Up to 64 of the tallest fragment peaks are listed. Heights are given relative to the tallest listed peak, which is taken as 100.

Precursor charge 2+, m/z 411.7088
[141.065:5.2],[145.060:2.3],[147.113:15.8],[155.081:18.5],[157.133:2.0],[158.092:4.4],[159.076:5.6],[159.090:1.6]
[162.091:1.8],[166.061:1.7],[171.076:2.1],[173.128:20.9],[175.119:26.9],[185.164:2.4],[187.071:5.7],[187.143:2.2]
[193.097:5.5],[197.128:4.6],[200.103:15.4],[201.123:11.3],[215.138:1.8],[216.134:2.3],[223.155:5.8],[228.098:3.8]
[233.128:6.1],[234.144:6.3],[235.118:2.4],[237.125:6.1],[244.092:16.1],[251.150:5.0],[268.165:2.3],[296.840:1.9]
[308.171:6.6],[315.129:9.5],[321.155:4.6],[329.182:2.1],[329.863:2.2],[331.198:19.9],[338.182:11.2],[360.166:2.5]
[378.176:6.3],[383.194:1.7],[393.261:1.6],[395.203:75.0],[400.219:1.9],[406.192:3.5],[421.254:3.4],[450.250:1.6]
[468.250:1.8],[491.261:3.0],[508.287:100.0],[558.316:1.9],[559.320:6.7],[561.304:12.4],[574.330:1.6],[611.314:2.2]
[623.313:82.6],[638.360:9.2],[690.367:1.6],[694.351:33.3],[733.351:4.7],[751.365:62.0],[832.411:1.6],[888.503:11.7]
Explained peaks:
| m/z | ion |
|---|---|
| 508.287 | y4 |
| 623.313 | y5 |
| 395.203 | y3 |
| 751.365 | y7 |
| 694.351 | y6 |
| 175.119 | y1 |
| 244.092 | GAD internal |
| 200.103 | b3 |
| 338.182 | y2 |
| 315.129 | b4 |
| 378.176 | y3-NH3 |
| 187.071 | AD internal |
| 159.076 | AD-CO internal |
| 321.155 | y2-NH3 |
| 158.092 | y1-NH3 |
| 491.261 | y4-NH3 |
Best match: AGADLGYR
Confidence: very high
PTMs: none; Calculated monoisotopic mass: 821.4032 Da; Mass error: -0.1 ppm; Explained intensity: 65%; Bond coverage: 7 of 7; Source protein: Eukaryotic translation initiation factor 3 subunit B (eif-3.B, Q9XWI6); Species: Caenorhabditis elegans; Observed mass: 821.403 Da

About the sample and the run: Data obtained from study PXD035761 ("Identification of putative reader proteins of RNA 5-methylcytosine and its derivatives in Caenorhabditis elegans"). Species: Caenorhabditis elegans. Recorded for this sample: material: whole worm lysate, RNA bait pulldown; time: gravid adult; medium: NGM plates with E. coli HB101. The proteins underwent trypsin digestion. Data were collected on Q Exactive. The peak lists were processed by MaxQuant, which moves fragments of known charge to their 1+ m/z.